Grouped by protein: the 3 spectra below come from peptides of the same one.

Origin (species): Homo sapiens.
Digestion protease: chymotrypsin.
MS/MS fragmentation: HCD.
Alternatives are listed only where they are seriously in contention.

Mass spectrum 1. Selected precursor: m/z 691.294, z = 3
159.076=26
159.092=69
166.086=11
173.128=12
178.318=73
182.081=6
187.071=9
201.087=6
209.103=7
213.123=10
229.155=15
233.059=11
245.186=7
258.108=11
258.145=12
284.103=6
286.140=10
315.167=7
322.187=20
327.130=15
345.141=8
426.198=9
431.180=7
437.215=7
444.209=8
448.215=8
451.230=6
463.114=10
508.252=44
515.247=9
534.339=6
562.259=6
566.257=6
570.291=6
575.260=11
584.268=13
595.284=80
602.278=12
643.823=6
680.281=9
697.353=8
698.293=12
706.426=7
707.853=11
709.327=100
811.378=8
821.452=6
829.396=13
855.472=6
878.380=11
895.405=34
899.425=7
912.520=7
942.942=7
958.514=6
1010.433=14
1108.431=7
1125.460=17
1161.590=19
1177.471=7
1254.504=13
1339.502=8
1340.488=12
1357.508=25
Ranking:
- SAVGEASICEDDWNSGERF	firm
Labelled peaks: y1 +F at 166.09; y2 +R at 322.19; y3 +E at 451.23; y4 +G at 508.25; y5 +S at 595.28; y6 +N at 709.33; y7 +W at 895.41; y8 +D at 1010.43; y9 +D at 1125.46; y10 +E at 1254.50; y11 +C at 1357.51; b2 +SA at 159.08; b3 +V at 258.15; b4 +G at 315.17; b5 +E at 444.21; b6 +A at 515.25; b7 +S at 602.28; b12 at 1177.47; y7-NH3 at 878.38; y9-NH3 at 1108.43; y11-H2O at 1339.50; y11-NH3 at 1340.49; b5-H2O at 426.20; b7-H2O at 584.27; b8-H2O at 697.35; GE internal at 187.07; EA internal at 201.09; CE internal at 233.06; GEA internal at 258.11; VGE internal at 286.14; GEAS internal at 345.14; CEDD internal at 463.11; imm(W) at 159.09

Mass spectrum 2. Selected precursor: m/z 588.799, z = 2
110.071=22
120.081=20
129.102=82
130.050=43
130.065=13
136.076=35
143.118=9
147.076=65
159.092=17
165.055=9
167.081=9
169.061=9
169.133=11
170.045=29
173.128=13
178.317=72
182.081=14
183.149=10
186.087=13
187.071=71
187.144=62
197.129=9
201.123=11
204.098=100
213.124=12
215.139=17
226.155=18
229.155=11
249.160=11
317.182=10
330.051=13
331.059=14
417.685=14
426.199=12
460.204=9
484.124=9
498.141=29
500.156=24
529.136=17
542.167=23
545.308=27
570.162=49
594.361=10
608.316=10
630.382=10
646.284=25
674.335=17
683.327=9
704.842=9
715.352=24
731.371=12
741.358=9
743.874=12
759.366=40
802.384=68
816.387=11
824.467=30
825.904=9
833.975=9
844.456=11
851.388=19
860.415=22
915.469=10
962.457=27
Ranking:
- TIKESDWLGQ	firm
Labelled peaks: y1 +Q at 147.08; y2 +G at 204.10; y3 +L at 317.18; y8 at 962.46; b2 +TI at 215.14; b6 at 674.34; b7 +W at 860.42; y1-NH3 at 130.05; y2-H2O at 186.09; y2-NH3 at 187.07; b2-H2O at 197.13; a2 at 187.14; KESD internal at 460.20; imm(W) at 159.09

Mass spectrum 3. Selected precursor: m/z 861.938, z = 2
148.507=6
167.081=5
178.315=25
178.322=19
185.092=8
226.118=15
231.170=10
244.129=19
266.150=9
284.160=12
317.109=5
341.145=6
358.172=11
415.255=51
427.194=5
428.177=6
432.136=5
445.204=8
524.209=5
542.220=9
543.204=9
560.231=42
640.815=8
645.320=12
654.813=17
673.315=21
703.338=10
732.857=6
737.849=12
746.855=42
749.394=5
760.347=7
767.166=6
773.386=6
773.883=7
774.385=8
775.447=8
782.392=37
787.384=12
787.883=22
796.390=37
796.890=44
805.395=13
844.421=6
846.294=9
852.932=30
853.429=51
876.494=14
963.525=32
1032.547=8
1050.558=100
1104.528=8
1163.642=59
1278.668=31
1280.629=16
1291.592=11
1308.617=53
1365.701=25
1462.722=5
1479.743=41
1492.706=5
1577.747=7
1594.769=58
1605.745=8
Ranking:
- KN[Deamidated]NSDISSTRGFPSVL	firm
Labelled peaks: y2 +VL at 231.17; y4 +PS at 415.26; y7 +RGF at 775.45; y8 +T at 876.49; y9 +S at 963.53; y10 +S at 1050.56; y11 +I at 1163.64; y12 +D at 1278.67; y13 +S at 1365.70; y14 +N at 1479.74; y15 +N[Deamidated] at 1594.77; b2 +KN[Deamidated] at 244.13; b3 +N at 358.17; b4 +S at 445.20; b5 +D at 560.23; b6 +I at 673.32; b7 +S at 760.35; b10 +STR at 1104.53; b12 +GF at 1308.62; b12++ at 654.81; b13++ +P at 703.34; b14 +S at 1492.71; b14++ at 746.86; b15++ +V at 796.39; y10-H2O at 1032.55; y14-NH3 at 1462.72; y15-NH3 at 1577.75; b2-H2O at 226.12; b3-NH3 at 341.15; b4-H2O at 427.19; b4-NH3 at 428.18; b5-H2O at 542.22; b5-NH3 at 543.20; b12-NH3 at 1291.59; b14-H2O++ at 737.85; b15-H2O++ at 787.38; b15-NH3++ at 787.88; a6 at 645.32; a12 at 1280.63; precursor-H2O++ at 852.93; precursor-NH3++ at 853.43; PS-H2O internal at 167.08; PS internal at 185.09; PSV-H2O internal at 266.15; PSV internal at 284.16; N[Deamidated]NS internal at 317.11; N[Deamidated]NSD internal at 432.14; b15++ isotope at 796.89

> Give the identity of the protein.
Immunoglobulin heavy constant mu (IGHM, P01871).

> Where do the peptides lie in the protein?
KNNSDISSTRGFPSVL (45-60), TIKESDWLGQ (183-192), SAVGEASICEDDWNSGERF (283-301).

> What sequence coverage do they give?
Coverage: 45 of 474 residues, 9%.